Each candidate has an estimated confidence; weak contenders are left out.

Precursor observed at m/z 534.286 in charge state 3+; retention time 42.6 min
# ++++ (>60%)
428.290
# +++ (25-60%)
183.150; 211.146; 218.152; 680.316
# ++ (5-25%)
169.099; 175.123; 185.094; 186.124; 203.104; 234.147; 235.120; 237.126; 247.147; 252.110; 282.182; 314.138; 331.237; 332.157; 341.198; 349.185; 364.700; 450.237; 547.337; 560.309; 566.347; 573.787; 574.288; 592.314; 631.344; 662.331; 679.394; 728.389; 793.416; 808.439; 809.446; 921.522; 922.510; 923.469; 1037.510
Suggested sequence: K[+57.0215]YTTELENHPLAK
Est. probability: 45%
Alternative assignments: [+57.0215]-KYTTELENHPLAK [40%]
Observed mass: 1599.836 Da
Annotation (first sequence): 183.150: internal-PL-CO; 185.094: internal-TT-H2O; 203.104: internal-TT; 211.146: internal-PL; 218.152: y2; 235.120: internal-HP; 252.110: internal-NH; 282.182: internal-PLA; 331.237: y3; 428.290: y4; 450.237: b3; 679.394: y6; 793.416: b6; 808.439: y7; 921.522: y8

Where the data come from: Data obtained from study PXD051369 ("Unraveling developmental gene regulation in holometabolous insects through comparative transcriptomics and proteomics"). Material from Bombyx mori was analysed. Experimental condition: material: whole animal; time: egg, freshly laid (white); stage: egg. The protease here was trypsin. Measured on Orbitrap Exploris 480 (HCD).